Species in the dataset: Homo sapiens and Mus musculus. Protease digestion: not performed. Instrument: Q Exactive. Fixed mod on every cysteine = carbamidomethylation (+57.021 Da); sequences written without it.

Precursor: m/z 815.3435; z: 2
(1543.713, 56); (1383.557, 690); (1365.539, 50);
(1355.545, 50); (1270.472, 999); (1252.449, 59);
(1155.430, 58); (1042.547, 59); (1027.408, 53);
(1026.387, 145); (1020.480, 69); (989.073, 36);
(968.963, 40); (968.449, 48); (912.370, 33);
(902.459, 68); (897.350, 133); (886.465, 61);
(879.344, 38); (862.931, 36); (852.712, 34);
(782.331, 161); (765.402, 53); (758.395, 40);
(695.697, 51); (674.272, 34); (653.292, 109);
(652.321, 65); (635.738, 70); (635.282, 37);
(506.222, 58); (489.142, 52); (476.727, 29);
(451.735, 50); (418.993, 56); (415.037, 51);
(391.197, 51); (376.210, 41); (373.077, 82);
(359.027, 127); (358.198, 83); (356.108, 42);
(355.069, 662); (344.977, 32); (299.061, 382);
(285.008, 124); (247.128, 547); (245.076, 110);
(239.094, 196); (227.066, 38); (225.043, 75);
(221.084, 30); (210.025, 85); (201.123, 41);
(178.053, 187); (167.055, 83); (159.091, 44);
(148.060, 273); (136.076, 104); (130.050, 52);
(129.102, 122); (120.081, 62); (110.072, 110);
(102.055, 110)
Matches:
1. KFDDFEDEEDIVE - 99%
Mods: none
Chemical formula: C71H100N14O30
Calculated monoisotopic mass: 1628.6730 Da
Intensity explained: 51%
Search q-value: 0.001
Order not shown by the fragments: K1-D3
Annotation:
m/z 1270.472: b10
m/z 1383.557: b11
m/z 247.128: y2
m/z 148.060: y1
m/z 782.331: b6
m/z 1026.387: b8
m/z 897.350: b7
m/z 102.055: imm. E
m/z 245.076: int(ED)
m/z 653.292: b5
m/z 635.738: b10(2+)
m/z 120.081: imm. F
m/z 1252.449: b10-H2O
m/z 1155.430: b9
m/z 506.222: b4
m/z 130.050: y1-H2O
m/z 489.142: int(DEED)
m/z 391.197: b3
m/z 1365.539: b11-H2O
m/z 879.344: b7-H2O
m/z 227.066: int(ED-H2O)
m/z 635.282: b5-H2O